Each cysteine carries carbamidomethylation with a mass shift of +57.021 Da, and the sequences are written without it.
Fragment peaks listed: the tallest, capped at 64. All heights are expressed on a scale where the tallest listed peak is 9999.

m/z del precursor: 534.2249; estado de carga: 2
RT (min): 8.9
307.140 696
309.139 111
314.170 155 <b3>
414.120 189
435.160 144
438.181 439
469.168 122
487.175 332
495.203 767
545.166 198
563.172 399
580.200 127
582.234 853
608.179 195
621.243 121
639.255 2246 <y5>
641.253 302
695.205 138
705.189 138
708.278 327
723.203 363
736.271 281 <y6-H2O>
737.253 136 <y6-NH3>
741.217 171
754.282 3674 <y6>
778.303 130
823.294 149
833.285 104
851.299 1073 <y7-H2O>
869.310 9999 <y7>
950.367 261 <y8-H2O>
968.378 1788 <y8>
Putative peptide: VVDDFNNNM (secure, 99%)
Elemental formula: C44H66N12O17S | Calculated mass: 1066.4390 Da | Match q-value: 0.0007 | Observed mass: 1066.435 Da

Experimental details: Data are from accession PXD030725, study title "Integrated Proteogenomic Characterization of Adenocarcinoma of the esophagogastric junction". Taxonomy: Homo sapiens. Recorded for this sample: material: esophagogastric junction tissue. Protein digestion was performed with trypsin. The experiment used autoflex as its mass spectrometer.